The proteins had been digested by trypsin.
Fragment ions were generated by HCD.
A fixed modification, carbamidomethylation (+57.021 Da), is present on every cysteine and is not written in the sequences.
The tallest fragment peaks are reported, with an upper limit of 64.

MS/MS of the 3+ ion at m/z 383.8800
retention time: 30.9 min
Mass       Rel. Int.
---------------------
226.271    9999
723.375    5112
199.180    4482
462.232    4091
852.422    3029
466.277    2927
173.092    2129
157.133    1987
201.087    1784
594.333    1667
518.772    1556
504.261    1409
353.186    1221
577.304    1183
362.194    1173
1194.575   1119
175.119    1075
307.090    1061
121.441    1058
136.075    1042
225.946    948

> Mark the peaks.
y(1) = 175.119; y(3) = 466.277; y(4) = 594.333; y(5) = 723.375; y(5)²⁺ = 362.194; y(6) = 852.422; y(7)²⁺ = 462.232; y(8)²⁺ = 518.772; y(4)-NH3 = 577.304; y(5)-H2O²⁺ = 353.186; a(2) = 199.180; internal AE-CO = 173.092; internal AE = 201.087; Y immonium = 136.075

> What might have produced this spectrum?
LLAEEQYKR
Confidence in the match: confident

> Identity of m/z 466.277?
m/z 466.277: y(3), the last 3 residues (YKR), charge 1+.

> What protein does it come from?
4-hydroxy-3-methylbut-2-en-1-yl diphosphate synthase (ferredoxin), chloroplastic (HDS, Q4VKB7, Chlamydomonas reinhardtii), residues 229 to 237 (not unique: other genes encoding it, 1).

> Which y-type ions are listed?
y1, y3, y4, y5, y6, y7 and y8.